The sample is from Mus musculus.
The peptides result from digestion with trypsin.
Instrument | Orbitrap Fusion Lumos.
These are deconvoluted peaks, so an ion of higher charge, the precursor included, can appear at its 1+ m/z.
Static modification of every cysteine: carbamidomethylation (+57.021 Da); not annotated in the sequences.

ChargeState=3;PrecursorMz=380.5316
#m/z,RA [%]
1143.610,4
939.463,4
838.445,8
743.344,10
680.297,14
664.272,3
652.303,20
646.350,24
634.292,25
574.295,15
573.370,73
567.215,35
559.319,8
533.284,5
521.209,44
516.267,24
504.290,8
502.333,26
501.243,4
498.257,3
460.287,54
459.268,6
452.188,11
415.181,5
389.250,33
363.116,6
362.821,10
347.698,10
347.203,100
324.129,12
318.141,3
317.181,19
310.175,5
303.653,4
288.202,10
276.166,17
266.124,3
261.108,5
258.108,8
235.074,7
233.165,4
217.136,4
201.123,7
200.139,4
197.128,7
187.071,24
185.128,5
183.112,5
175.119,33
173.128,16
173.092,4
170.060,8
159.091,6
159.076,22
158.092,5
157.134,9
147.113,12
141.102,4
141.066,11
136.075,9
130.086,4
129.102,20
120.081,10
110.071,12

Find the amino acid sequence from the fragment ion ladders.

The precursor m/z of 380.5316 at charge 3+ translates to a neutral mass of 1138.573 Da.

y ions: C-terminus first, starting mass water plus a proton (19.018):
y1 175.119: +156.101 = R
y2 276.166: +101.047 = T
y3 347.203: +71.037 = A
y4 460.287: +113.084 = L/I
y5 573.370: +113.083 = L/I
Gap between the last y ion and the whole peptide (MH+): 566.21 = an unassigned stretch

The b series goes from the N-terminus, and its starting value is a proton (1.007):
b? 187.071: +186.064 = a gap consistent with W, or A + D, or E + G
b? 324.129: +137.058 = H
b? 452.188: +128.059 = Q
b? 567.215: +115.027 = a gap consistent with D
b? 680.297: +113.082 = L/I

Sequence with mass gaps: {186.064}HQ{115.027}LLATR. Leu and Ile weigh the same, so both are written L.

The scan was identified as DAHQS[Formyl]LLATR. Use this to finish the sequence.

DA weighs 186.064, for the gap of 186.064.
S[Formyl] weighs 115.027, for the gap of 115.027.
The peptide's calculated mass is 1138.573 Da.

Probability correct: 90%
Explained peaks: 110.071 = H immonium, 157.134 = int(LA-CO), 158.092 = y1-NH3, 159.076 = a2, 173.092 = int(AT), 175.119 = y1, 185.128 = int(LA), 187.071 = b2, 266.124 = int(HQ), 276.166 = y2, 324.129 = b3, 347.203 = y3, 452.188 = b4, 460.287 = y4, 567.215 = b5, 573.370 = y5, 652.303 = a6, 680.297 = b6